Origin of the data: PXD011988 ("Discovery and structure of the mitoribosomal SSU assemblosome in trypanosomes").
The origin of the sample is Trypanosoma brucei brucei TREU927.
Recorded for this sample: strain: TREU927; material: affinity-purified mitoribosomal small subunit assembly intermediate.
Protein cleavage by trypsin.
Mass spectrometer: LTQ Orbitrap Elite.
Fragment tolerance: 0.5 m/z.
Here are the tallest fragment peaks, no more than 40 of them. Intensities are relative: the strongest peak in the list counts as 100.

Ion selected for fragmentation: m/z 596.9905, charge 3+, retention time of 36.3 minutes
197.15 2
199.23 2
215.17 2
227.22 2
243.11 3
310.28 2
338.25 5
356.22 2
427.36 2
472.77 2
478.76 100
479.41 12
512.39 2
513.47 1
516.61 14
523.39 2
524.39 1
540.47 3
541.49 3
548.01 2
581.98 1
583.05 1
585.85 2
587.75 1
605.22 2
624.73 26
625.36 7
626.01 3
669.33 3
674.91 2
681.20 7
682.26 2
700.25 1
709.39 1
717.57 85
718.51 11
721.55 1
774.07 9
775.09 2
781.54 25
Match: ELLPQNEALNEHIIR
Probability correct: 0.90
Elemental formula: C78H129N23O25
Calculated mass: 1787.9530 Da
Precursor mass error: -1.9 ppm
Share of listed intensity explained: 69%
Protein: Kinetoplast ribosomal PPR-repeat containing protein 3 (Tb04.3I12.210, Q583F7)
Species: Trypanosoma brucei
Measured neutral mass: 1787.950 Da
Order not shown by the fragments: E1-L2, P4-N6, E7-L9, N10-R15
Annotated peaks:
197.15 2 ?
199.23 2 ?
215.17 2 ?
227.22 2 ?
243.11 3 b2+
310.28 2 ?
338.25 5 b3-H2O+
356.22 2 b3+
427.36 2 ?
472.77 2 ?
478.76 100 y12+++
479.41 12 ?
512.39 2 ?
513.47 1 ?
516.61 14 y13+++
523.39 2 ?
524.39 1 ?
540.47 3 ?
541.49 3 ?
548.01 2 y9++
581.98 1 ?
583.05 1 ?
585.85 2 ?
587.75 1 ?
605.22 2 ?
624.73 26 ?
625.36 7 ?
626.01 3 ?
669.33 3 ?
674.91 2 ?
681.20 7 ?
682.26 2 ?
700.25 1 ?
709.39 1 ?
717.57 85 y12++
718.51 11 ?
721.55 1 ?
774.07 9 y13++
775.09 2 ?
781.54 25 y6+